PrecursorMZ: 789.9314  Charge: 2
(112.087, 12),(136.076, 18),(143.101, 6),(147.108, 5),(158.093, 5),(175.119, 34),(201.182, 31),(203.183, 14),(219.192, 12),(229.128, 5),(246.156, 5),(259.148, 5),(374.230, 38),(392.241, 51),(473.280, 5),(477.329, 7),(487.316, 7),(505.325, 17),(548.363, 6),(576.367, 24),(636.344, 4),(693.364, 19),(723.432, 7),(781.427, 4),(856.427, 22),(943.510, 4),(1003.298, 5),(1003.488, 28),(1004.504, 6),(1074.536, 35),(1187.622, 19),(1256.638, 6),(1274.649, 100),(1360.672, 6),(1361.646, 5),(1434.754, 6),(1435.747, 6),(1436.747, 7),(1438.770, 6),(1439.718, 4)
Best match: (itraq8)-SIAFYGYGAVAR, 99%
Mods: an iTRAQ 8-plex tag on the N-terminus | Formula: C67[13C]7H111N18[15N]O19 | Calculated monoisotopic mass: 1577.8509 Da | Precursor error: -1.7 ppm | Intensity explained: 56% | Cleavages seen: 9 of 11 | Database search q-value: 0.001 | Precursor neutral mass: 1577.848 Da | Residues whose order the peaks leave open: G8-V10
Matched peaks: 392.241 b_1, 1074.536 y_10, 175.119 y_1, 1003.488 y_9, 576.367 b_3, 856.427 y_8, 693.364 y_7, 1187.622 y_11, 136.076 Y immonium, 505.325 b_2, 112.087 R-NH3 immonium, 477.329 a_2, 487.316 b_2-H2O, 723.432 b_4, 548.363 a_3, 158.093 y_1-NH3, 229.128 y_2-NH3, 473.280 y_5, 246.156 y_2, 943.510 b_6, 781.427 prec-NH3(2+), 636.344 y_6

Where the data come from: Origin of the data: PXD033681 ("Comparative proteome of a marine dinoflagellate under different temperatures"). organism=Prorocentrum donghaiense. Sample details: material: cells; medium: K medium in filtered seawater (30 psu); itraq mix: 19, 22, 25 and 28 °C, two biological replicates each. Digested with trypsin. Instrument: Q Exactive, HCD.